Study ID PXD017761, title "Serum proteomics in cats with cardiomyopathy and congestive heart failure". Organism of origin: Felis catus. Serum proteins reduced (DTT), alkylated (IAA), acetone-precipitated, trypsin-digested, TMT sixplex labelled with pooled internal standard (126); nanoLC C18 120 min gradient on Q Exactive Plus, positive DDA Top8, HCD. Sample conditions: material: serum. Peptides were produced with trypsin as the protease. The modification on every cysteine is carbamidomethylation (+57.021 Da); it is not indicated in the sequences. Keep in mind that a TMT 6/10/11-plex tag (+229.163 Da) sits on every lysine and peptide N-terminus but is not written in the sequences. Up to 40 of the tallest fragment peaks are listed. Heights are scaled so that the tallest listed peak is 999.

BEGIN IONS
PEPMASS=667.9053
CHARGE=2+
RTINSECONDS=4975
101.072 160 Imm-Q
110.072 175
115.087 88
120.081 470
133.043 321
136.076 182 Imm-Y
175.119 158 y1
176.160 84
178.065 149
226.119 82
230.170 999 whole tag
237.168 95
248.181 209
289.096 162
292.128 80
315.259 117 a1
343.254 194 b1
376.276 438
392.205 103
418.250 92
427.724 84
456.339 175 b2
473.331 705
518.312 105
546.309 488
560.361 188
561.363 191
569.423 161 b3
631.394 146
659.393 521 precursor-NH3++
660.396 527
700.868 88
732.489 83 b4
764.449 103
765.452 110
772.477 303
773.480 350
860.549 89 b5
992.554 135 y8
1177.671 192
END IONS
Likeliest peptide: LLIYQVSNR - very high
Elemental formula: C58[13C]4H104N15[15N]O16
Theoretical neutral mass: 1333.7921 Da
Error: +3.0 ppm
Backbone bonds with an ion: 6 of 8
Protein match: Ig-like domain-containing protein (REG3A, A0ABI7W3K5)
Protein's organism: Felis catus
Observed mass: 1333.796 Da
Residues whose order the peaks leave open: V6-N8